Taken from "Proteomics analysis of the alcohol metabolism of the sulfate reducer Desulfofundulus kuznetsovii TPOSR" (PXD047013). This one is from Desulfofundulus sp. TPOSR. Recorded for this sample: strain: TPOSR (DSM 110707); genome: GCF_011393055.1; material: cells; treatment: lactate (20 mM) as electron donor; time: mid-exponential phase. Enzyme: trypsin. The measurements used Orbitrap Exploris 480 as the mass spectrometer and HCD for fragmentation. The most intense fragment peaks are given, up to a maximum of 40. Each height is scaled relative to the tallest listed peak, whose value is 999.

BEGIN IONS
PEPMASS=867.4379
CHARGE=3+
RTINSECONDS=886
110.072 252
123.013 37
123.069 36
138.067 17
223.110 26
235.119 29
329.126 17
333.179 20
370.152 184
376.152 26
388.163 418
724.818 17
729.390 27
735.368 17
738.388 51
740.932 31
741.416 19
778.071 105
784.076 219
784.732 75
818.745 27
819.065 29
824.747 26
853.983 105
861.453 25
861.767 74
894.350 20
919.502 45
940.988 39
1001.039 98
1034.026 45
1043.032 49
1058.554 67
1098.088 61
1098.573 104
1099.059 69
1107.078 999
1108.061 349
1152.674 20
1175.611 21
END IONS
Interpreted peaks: y3 = 333.179 | y7 = 729.390 | y11 = 1152.674 | y14++ = 740.932 | y16++ = 853.983 | y17++ = 919.502 | y18++ = 1001.039 | y19++ = 1058.554 | y20++ = 1107.078 | y20+++ = 738.388 | y21++ = 1175.611 | y21+++ = 784.076 | b3 = 388.163 | b7 = 894.350 | b12++ = 724.818 | y20-H2O++ = 1098.088 | y20-NH3++ = 1098.573 | b3-H2O = 370.152 | a2 = 223.110 | parent-NH3+++ = 861.767 | internal HP = 235.119 | internal PDY = 376.152 | Imm-H = 110.072
Candidate peptides: {"SYHPDYMPEATRPVKVGPNKGEK": "highly likely, 90%"}
Modified residues: none | Formula: C115H178N32O35S | Precursor mass error: +2.5 ppm | Intensity explained: 75% | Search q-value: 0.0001 | Source protein: Succinate dehydrogenase / fumarate reductase flavoprotein subunit (SAMN02745219_03089, A0A1M6L904) | Location: 39-61 | Order taken from the database: S1-Y2, P8-E9, A10-R12, P13-V16, G17-K20, G21-K23